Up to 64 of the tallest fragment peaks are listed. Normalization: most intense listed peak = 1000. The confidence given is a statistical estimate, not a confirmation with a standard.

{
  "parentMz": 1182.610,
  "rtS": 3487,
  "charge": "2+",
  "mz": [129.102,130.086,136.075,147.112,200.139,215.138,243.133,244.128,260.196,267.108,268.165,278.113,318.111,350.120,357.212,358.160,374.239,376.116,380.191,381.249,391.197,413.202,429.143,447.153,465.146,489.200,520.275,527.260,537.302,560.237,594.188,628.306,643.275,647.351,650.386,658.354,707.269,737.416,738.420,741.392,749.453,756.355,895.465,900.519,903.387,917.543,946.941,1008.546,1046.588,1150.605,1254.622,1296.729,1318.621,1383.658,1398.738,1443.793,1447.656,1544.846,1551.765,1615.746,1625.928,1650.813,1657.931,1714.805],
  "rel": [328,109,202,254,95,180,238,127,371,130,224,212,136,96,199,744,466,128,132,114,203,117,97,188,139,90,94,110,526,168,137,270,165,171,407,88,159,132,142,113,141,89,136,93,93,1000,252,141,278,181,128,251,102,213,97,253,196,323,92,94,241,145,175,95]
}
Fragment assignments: y1 +K = 147.112 | y2 +L = 260.196 | y3 +N = 374.239 | y4 +Y = 537.302 | y5 +L = 650.386 | y6 +V = 749.453 | y8 +PA = 917.543 | y9 +E = 1046.588 | y11 +LH = 1296.729 | y12 +F = 1443.793 | y13 +T = 1544.846 | y14 +L = 1657.931 | b2 +IE = 243.133 | b3 +D = 358.160 | b4 +M = 489.200 | b5 +A = 560.237 | b6 +M(+15.99) = 707.269 | b11 = 1318.621 | b12 +E = 1447.656 | b14 +PA = 1615.746 | b15 +V = 1714.805 | y1-H2O = 129.102 | y1-NH3 = 130.086 | y3-NH3 = 357.212 | y4-NH3 = 520.275 | y8-NH3 = 900.519 | b6-CH4SO = 643.275 | b7-CH4SO = 756.355 | b8-H2O = 903.387 | b11-CH4SO = 1254.622 | b12-CH4SO = 1383.658 | b15-CH4SO = 1650.813 | a2 = 215.138 | parent-CH4SO 2+ = 1150.605 | int. HE = 267.108 | int. PAV = 268.165 | int. YN = 278.113 | int. DMA = 318.111 | int. MAM(+15.99) = 350.120 | int. EDM = 376.116 | int. LHE = 380.191 | int. PAVL = 381.249 | int. LYN = 391.197 | int. EDMA = 447.153 | int. DMAM(+15.99) = 465.146 | int. FLHE = 527.260 | int. PAVLYN = 658.354 | imm Y = 136.075
Leading candidate: IEDMAM(+15.99)LTFLHEPAVLYNLK
Match probability: 99%
Competing matches: none found
Modifications: oxidation on M6; Elemental formula: C108H170N24O31S2; Cleavages seen: 16 of 19; From protein: Myosin-7 (MYH7, P12883); Residues: 87-106; Protein's organism: Homo sapiens; Precursor neutral mass: 2363.205 Da; Order not shown by the fragments: I1-E2, L10-H11, P13-A14

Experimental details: Material from Homo sapiens was analysed. Conditions of this sample: clinical group: histologically normal; time: fetal; material: heart; extract: basic reversed-phase peptide fractionation; method: basic reversed-phase fractionation, LTQ Orbitrap Elite; fraction: 16. The sample was digested using trypsin. For these spectra the fragmentation method was HCD.